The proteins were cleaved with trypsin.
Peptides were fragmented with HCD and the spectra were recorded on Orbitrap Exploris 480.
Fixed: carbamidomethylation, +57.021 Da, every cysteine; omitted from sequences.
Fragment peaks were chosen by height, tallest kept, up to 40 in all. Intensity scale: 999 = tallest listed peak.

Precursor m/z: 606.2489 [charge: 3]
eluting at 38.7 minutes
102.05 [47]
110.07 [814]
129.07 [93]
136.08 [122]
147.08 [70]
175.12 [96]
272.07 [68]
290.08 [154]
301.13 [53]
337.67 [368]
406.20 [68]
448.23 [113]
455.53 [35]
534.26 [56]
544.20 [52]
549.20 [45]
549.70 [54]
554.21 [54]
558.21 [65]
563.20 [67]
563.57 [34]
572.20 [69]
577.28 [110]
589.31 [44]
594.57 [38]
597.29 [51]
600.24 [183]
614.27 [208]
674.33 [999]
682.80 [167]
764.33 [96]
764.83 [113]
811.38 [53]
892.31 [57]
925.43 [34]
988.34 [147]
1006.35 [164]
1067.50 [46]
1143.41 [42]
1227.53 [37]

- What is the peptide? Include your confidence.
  {"ECYHCAANHPELCR": "99%"}

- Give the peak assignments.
  102.05 a(1)
110.07 imm(H)
136.08 imm(Y)
175.12 y(1)
272.07 b(2)-H2O
290.08 b(2)
301.13 internal-YH
337.67 y(5)++
406.20 y(6)++
448.23 y(3)
455.53 y(11)+++
534.26 y(9)++
563.20 b(9)-H2O++
577.28 y(4)
600.24 precursor-H2O+++
614.27 y(10)++
674.33 y(5)
682.80 y(11)++
764.33 y(12)++
764.83 y(12)++ isotope
811.38 y(6)
892.31 b(7)
925.43 y(7)
988.34 b(8)-H2O
1006.35 b(8)
1067.50 y(9)
1143.41 b(9)
1227.53 y(10)